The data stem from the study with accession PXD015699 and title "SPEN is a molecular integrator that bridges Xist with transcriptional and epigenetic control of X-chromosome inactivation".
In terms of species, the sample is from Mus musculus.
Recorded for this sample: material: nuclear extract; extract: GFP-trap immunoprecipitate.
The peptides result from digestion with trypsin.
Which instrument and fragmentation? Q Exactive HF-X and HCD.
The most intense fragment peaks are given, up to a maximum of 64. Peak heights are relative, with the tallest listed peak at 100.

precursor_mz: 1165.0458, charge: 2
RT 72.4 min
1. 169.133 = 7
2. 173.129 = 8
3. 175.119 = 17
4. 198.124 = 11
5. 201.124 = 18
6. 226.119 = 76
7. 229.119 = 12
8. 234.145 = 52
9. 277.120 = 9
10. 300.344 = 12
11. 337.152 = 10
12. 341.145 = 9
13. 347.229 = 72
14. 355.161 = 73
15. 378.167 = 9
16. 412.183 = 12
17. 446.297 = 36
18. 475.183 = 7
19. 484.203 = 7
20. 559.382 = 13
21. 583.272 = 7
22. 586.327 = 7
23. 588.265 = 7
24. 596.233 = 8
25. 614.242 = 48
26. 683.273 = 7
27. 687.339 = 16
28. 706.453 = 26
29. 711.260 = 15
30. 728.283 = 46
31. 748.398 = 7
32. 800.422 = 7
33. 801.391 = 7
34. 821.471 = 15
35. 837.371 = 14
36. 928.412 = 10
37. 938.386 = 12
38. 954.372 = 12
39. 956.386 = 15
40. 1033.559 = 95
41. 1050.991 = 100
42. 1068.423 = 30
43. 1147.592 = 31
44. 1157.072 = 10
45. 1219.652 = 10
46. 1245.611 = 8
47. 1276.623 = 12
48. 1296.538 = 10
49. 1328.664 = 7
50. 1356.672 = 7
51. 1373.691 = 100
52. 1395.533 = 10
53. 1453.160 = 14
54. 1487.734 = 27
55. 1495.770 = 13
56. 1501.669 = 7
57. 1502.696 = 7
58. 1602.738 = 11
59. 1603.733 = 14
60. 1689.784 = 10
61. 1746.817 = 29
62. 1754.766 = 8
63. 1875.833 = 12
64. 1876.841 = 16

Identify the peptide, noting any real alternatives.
{"VEPQEGSDNPENPDDFLVLSK": "high, 99%"}

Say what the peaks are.
PQ-CO internal	198.12
a(2)	201.12
PQ internal	226.12
b(2)	229.12
y(2)	234.15
EPQ-H2O internal	337.15
NPE internal	341.15
y(3)	347.23
EPQ internal	355.16
PQEG internal	412.18
y(4)	446.30
PDDF internal	475.18
EPQE internal	484.20
y(5)	559.38
b(5)	583.27
PDDFL internal	588.27
PQEGSD internal	614.24
y(12)^2+	687.34
y(6)	706.45
y(7)	821.47
b(9)-H2O	938.39
b(9)	956.39
y(9)	1033.56
y(19)^2+	1050.99
y(10)	1147.59
y(11)	1276.62
b(12)	1296.54
y(12)-NH3	1356.67
y(12)	1373.69
y(13)	1487.73
y(14)	1602.74
y(14) iso1	1603.73
y(15)	1689.78
y(16)	1746.82
y(17)	1875.83
y(17) iso1	1876.84

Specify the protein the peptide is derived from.
MAX gene-associated protein (Mga, A2AWL7), residues 2061 to 2081.